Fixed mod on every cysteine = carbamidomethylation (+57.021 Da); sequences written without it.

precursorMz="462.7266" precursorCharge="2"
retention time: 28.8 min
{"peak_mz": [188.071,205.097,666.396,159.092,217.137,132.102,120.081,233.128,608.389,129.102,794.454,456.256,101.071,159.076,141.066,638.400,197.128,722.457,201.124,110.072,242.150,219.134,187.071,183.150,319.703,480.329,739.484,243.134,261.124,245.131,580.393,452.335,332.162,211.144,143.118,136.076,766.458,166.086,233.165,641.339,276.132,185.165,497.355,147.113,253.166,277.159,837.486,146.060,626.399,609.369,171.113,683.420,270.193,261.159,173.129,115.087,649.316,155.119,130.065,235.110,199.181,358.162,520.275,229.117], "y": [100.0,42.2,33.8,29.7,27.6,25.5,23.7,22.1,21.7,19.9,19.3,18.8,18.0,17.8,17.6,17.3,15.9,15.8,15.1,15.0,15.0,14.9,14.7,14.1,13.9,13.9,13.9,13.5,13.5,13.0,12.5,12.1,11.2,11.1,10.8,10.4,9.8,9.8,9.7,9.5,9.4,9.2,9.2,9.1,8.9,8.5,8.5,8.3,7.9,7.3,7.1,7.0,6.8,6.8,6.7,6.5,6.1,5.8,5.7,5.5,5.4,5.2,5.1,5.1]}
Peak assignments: no ion series assigned
Top hit: not identified

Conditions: Source organism: Saccharomyces cerevisiae. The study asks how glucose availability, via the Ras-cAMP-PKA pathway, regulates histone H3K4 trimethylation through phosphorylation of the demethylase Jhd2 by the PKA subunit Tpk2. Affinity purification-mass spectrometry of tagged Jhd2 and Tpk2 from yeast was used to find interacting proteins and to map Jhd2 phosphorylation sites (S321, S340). Sample details: material: affinity-purified protein complexes from cell lysate; medium: YPD rich medium; time: grown to OD600 1.0; extract: anti-FLAG or IgG bead affinity purification, on-bead trypsin digest. Proteins were proteolysed with trypsin. Instrument used: Q Exactive HF. Fragmentation used: HCD.